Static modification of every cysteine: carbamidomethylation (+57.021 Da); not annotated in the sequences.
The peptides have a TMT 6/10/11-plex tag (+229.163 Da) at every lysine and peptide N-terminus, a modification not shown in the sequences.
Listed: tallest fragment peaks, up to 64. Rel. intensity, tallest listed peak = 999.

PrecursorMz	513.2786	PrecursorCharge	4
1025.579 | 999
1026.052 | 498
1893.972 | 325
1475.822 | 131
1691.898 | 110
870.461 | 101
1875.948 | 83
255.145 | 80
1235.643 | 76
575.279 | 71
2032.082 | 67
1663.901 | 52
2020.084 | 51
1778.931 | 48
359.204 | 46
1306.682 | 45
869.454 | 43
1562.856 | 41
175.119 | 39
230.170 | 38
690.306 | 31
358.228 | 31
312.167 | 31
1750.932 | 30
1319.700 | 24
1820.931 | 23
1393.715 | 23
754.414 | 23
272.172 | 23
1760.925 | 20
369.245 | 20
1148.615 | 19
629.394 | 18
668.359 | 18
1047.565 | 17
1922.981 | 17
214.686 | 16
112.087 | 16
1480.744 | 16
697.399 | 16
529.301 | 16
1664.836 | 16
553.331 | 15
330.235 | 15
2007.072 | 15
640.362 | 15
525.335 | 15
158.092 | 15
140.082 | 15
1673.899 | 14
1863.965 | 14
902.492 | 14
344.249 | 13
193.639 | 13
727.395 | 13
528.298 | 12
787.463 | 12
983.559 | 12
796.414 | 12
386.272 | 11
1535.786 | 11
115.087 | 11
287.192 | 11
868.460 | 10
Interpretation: RPSSSASTKDSESPR - 0.99
Modifications: only the fixed ones
Chemical formula: C78[13C]8H146N24[15N]2O31
Calculated mass: 2049.0856 Da
Mass error: -0.2 ppm
Cleavages seen: 13 of 14
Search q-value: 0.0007
Species: Homo sapiens
Peak labels:
imm(R-NH3)	112.09
y1-NH3	158.09
y1	175.12
b1++	193.64
cleaved tag	230.17
y2-NH3	255.15
y2	272.17
y3	359.20
b1	386.27
b3-NH3	553.33
y5	575.28
b4-NH3	640.36
y6	690.31
b5-NH3	727.40
b7	902.49
y7	1047.57
y8	1148.62
y9	1235.64
y10	1306.68
y11	1393.72
b10	1475.82
y12	1480.74
b11	1562.86
a12	1663.90
y14	1664.84
b12-H2O	1673.90
b12	1691.90
a13	1750.93
b13-H2O	1760.93
b13	1778.93

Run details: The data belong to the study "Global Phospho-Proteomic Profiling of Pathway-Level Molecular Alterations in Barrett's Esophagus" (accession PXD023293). Sample origin: Homo sapiens. Experimental condition: material: esophageal biopsy; multiplexed: Barrett's esophagus, paired adjacent normal and non-Barrett's control biopsies. Protease for the digest: trypsin. The experiment used Q Exactive HF-X as its mass spectrometer. Fragment m/z values are singly charged equivalents where a charge could be assigned, and as recorded otherwise.